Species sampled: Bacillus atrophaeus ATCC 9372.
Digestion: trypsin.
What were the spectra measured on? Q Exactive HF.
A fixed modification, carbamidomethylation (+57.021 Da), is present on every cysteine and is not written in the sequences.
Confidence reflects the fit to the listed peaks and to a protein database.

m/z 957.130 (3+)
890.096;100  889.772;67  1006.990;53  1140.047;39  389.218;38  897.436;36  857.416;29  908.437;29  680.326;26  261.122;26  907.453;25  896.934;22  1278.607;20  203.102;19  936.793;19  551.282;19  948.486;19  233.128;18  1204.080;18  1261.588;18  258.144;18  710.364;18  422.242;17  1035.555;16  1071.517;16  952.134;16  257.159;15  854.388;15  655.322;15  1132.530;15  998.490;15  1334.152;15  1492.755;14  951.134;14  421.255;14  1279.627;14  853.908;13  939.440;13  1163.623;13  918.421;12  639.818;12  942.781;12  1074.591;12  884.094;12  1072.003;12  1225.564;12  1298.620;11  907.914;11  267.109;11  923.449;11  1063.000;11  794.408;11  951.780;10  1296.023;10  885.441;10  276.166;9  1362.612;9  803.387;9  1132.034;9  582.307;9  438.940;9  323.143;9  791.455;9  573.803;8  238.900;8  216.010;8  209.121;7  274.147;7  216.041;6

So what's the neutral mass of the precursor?
2868.368 Da, obtained as 3 × (m/z − 1.00728).

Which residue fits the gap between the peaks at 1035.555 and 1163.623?
Gap 128.068: glutamine (Q), residue mass 128.059.

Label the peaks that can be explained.
203.10 (b2), 257.16 (y2-H2O), 258.14 (y2-NH3), 389.22 (internal PYK), 422.24 (y3), 551.28 (y4), 573.80 (y9-NH3++), 582.31 (y9++), 639.82 (y10++), 655.32 (internal PYKHE), 680.33 (y5), 710.36 (b6-H2O), 853.91 (b14++), 857.42 (b7), 889.77 (y21+++), 907.45 (y7), 923.45 (y22+++), 951.13 (precursor-H2O+++), 998.49 (y16-NH3++), 1006.99 (y16++), 1035.56 (y8), 1063.00 (y17-NH3++), 1071.52 (y17++), 1140.05 (y18++), 1163.62 (y9), 1204.08 (y19++), 1261.59 (y10-NH3), 1298.62 (b11-H2O), 1334.15 (y21++)

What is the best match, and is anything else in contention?
TTPYKHEPFTNFQDQKNIEEFQK
P(correct): 99%
Alternative assignments: none